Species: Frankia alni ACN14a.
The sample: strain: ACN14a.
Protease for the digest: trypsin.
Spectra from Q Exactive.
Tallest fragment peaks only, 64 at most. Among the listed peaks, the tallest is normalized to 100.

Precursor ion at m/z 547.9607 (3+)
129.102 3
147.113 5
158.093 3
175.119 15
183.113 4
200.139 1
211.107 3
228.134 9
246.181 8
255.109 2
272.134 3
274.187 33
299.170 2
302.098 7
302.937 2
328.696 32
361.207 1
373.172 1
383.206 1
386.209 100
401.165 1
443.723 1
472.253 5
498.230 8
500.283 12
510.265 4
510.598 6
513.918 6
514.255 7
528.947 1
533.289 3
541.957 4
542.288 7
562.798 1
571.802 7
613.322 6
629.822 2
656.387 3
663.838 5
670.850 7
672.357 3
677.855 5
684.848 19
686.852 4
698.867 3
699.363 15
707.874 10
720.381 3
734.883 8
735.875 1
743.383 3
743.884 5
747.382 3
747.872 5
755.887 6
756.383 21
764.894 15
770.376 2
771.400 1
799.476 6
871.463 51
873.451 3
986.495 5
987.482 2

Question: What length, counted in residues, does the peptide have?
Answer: Number of residues: 14.

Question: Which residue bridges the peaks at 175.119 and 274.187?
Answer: The two peaks differ by 99.068; this matches valine (V), residue mass 99.068.

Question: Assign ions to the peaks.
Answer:
158.093,y1-NH3
175.119,y1
200.139,a2
211.107,b2-NH3
228.134,b2
272.134,int RD
274.187,y2
299.170,b3
328.696,y5++
383.206,int RPE
386.209,y6++
443.723,y7++
472.253,y12+++
498.230,int DRPE
500.283,y4
510.265,y13+++
510.598,y13+++ 13C
541.957,precursor-H2O+++
542.288,precursor-NH3+++
562.798,b10-H2O++
571.802,b10++
613.322,y10-NH3++
656.387,y5
663.838,y11-NH3++
672.357,y11++
684.848,b12++
698.867,y12-H2O++
699.363,y12-NH3++
707.874,y12++
755.887,y13-H2O++
756.383,y13-NH3++
764.894,y13++
871.463,b8
986.495,b9

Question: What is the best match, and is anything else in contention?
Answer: INATTVRDDRPEVR
ID confidence: very strong